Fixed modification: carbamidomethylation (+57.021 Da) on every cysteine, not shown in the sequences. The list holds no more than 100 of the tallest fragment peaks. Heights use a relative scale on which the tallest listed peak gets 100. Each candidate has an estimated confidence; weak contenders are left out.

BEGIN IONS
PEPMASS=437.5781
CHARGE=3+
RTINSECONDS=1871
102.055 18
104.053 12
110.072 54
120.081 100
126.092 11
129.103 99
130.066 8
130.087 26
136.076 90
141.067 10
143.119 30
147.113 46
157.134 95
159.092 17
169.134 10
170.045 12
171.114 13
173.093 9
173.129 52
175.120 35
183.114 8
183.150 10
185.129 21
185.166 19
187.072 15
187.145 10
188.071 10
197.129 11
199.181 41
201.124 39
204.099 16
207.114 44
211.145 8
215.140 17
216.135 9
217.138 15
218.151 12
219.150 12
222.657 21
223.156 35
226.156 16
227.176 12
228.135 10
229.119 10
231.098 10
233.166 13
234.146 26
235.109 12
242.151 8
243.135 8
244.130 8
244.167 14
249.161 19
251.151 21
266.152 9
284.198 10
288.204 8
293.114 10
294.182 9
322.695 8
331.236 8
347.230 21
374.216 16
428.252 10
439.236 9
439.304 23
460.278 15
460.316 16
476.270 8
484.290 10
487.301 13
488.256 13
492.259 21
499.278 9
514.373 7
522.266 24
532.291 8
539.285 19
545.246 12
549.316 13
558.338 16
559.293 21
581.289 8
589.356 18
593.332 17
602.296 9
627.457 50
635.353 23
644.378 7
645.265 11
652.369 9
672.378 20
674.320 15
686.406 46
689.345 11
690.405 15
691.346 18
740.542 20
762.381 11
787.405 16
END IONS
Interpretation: TKYEVTEILSK
ID confidence: secure
PTMs: none
Elemental formula: C59H99N13O20
Monoisotopic mass: 1309.7129 Da
Share of listed intensity explained: 20%
Bonds covered: 6 of 10
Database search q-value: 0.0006
Annotation:
  147.113 y1
  234.146 y2
  347.230 y3
  460.316 y4
  589.356 y5
  690.405 y6
  129.103 y1-H2O
  130.087 y1-NH3
  216.135 y2-H2O
  532.291 y9-H2O^2
  102.055 imm E
  136.076 imm Y

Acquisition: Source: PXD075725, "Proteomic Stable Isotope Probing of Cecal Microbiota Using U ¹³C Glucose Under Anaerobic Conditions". Recorded for this sample: organism: mouse cecal microbiota; treatment: 100% U-13C glucose labelling; medium: deoxygenated M9 medium with 0.3 g/L sodium thioglycolate; setting: anaerobic incubation. Enzymatic digestion was performed using trypsin. The instrument was Orbitrap Fusion Lumos, and the fragmentation method was HCD.